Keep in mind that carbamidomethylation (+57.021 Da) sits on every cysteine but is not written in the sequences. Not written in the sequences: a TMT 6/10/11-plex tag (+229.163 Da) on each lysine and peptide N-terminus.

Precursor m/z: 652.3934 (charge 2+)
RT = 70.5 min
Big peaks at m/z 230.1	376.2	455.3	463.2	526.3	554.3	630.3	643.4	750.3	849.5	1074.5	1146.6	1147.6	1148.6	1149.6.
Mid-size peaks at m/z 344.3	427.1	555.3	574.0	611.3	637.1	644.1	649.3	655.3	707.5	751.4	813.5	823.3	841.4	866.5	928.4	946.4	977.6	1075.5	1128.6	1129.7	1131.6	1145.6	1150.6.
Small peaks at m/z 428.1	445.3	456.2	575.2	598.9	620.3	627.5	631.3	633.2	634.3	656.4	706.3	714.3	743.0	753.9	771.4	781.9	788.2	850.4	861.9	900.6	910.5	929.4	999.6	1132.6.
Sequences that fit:
1) PQVTWSK, 99%
PTMs: only the fixed ones | Formula: C55[13C]8H100N12[15N]2O15 | Calculated mass: 1302.7702 Da | Precursor error: +1.6 ppm | Matched intensity: 49% | From protein: Basement membrane-specific heparan sulfate proteoglycan core protein (HSPG2, P98160) | Location: 3518-3524 | Protein's organism: Homo sapiens | Order not shown by the fragments: none
Peak assignments:
m/z 376.2: y1
m/z 427.1: a2
m/z 445.3: y2-H2O
m/z 455.3: b2
m/z 456.2: b2 13C
m/z 463.2: y2
m/z 526.3: a3
m/z 554.3: b3
m/z 555.3: b3 13C
m/z 643.4: prec-H2O++
m/z 649.3: y3
m/z 655.3: b4
m/z 656.4: b4 13C
m/z 750.3: y4
m/z 751.4: y4 13C
m/z 813.5: a5
m/z 823.3: b5-H2O
m/z 841.4: b5
m/z 849.5: y5
m/z 850.4: y5 13C
m/z 900.6: a6
m/z 910.5: b6-H2O
m/z 928.4: b6
m/z 929.4: b6 13C
m/z 977.6: y6

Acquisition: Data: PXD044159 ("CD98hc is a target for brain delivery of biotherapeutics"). Species: Homo sapiens. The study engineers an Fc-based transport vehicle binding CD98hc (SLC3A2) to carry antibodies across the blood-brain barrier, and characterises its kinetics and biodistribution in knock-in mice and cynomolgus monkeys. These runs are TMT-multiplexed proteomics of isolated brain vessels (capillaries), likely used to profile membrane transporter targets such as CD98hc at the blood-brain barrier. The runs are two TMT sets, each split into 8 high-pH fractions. Protease for the digest: trypsin. Mass spectrometer: Orbitrap Fusion. Fragmentation method: CID. Expect fragment mass errors of up to 0.5 m/z.